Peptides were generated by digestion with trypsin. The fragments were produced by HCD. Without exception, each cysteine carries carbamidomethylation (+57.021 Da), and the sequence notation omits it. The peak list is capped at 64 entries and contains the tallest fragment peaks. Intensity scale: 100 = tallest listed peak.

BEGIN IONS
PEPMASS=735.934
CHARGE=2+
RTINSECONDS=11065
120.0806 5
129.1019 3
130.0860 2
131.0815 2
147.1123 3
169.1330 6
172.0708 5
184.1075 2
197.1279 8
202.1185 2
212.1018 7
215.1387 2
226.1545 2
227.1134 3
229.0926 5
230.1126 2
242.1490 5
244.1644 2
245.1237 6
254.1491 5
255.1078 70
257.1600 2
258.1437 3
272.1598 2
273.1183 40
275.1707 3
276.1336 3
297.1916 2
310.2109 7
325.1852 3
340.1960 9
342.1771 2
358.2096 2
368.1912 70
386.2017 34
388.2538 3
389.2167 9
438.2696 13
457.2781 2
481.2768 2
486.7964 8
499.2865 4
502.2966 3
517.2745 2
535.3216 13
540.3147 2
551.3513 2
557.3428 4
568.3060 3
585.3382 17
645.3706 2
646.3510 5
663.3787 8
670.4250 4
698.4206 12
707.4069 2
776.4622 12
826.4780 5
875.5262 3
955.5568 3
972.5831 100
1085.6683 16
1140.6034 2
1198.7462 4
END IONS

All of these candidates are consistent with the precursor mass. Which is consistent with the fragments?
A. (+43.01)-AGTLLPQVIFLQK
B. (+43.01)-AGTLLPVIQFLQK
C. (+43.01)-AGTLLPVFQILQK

B fits best.

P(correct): 99%
Fragment assignments: y1 at 147.1123, y2 at 275.1707, y3 at 388.2538, y4 at 535.3216, y5 at 663.3787, y6 at 776.4622, y7 at 875.5262, y7++ at 438.2696, y8 at 972.5831, y8++ at 486.7964, y9 at 1085.6683, y10 at 1198.7462, b2 at 172.0708, b3 at 273.1183, b4 at 386.2017, b5 at 499.2865, y1-H2O at 129.1019, y1-NH3 at 130.0860, y2-H2O at 257.1600, y2-NH3 at 258.1437, y5-NH3 at 646.3510, y8-NH3 at 955.5568, b3-H2O at 255.1078, b4-H2O at 368.1912, b5-H2O at 481.2768, a3 at 245.1237, a4 at 358.2096, internal-PV-CO at 169.1330, internal-PV at 197.1279, internal-TL at 215.1387, internal-IQ at 242.1490, internal-GTL-H2O at 254.1491, internal-GTL at 272.1598, internal-QF at 276.1336, internal-LPV at 310.2109, internal-IQF at 389.2167, internal-IQFL at 502.2966, internal-QFLQ at 517.2745, internal-PVIQF at 585.3382, internal-PVIQFL at 698.4206, imm(F) at 120.0806